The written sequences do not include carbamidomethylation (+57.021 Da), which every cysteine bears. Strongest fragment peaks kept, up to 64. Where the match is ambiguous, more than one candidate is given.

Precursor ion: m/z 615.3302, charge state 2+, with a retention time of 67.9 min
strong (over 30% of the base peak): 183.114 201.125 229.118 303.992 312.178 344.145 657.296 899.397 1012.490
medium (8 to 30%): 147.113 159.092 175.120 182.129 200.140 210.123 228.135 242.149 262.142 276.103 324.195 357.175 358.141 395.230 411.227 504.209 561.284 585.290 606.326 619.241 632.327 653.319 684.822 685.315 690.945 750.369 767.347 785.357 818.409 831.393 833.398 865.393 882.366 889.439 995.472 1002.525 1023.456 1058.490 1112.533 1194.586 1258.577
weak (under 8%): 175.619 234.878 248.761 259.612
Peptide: QVIAWAGIEDK
Reliability: confident
Other candidates: none in contention
PTMs: none; Molecular formula: C56H88N14O17; Calculated mass: 1228.6452 Da; Precursor mass error: +0.5 ppm; Intensity explained: 26%; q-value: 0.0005; Taxon: Danio rerio; Measured neutral mass: 1228.646 Da; Residues the ladder does not order: Q1-V2, G7-E9
What each peak is: 147.113: y(1) | 159.092: imm. W | 200.140: a(2) | 210.123: b(2)-H2O | 228.135: b(2) | 242.149: internal-AGI | 262.142: y(2) | 324.195: b(3)-NH3 | 395.230: b(4)-NH3 | 561.284: y(5) | 606.326: prec-H2O^2 | 632.327: y(6) | 818.409: y(7) | 889.439: y(8) | 1002.525: y(9)

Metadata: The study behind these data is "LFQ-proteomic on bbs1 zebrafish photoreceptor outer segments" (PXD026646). Sampled organism(s): Danio rerio. Recorded for this sample: material: photoreceptor outer segments (retina); genotype: bbs1 knockout; time: adult, 5 months; extract: sucrose gradient enriched outer segments. Proteins were proteolysed with trypsin. The instrument was Q Exactive HF, and the fragmentation method was HCD.